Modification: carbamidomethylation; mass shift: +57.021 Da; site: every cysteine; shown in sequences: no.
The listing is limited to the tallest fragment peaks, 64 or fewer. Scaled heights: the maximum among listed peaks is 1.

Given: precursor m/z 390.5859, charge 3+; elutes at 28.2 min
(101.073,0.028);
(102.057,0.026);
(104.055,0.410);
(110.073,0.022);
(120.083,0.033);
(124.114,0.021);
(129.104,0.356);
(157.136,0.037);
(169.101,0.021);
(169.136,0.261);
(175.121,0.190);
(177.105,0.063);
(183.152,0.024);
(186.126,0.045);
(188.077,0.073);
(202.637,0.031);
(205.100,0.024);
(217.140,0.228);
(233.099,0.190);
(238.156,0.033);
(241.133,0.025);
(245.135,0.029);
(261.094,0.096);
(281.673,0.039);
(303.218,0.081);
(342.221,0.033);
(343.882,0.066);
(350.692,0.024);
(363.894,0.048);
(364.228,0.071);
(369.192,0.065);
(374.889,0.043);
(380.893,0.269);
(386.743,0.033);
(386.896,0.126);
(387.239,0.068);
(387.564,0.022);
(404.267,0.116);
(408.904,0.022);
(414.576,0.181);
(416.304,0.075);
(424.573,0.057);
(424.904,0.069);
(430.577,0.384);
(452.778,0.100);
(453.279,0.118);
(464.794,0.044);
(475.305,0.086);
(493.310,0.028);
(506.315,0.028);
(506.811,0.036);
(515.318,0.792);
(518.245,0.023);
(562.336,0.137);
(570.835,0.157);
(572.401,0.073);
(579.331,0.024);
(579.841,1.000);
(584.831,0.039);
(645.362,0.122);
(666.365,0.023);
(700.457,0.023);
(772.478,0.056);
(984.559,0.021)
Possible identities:
- ALKPLTVDKGK	uncertain
Identified fragments:
157.136 → a2
493.310 → y9^2

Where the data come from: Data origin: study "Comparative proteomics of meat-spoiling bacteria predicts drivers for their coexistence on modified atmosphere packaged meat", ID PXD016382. Recorded for this sample: material: bacterial cells; medium: meat simulation medium; time: exponential growth phase. Proteins were digested with trypsin. Peptides were fragmented with HCD and the spectra were recorded on Q Exactive HF-X.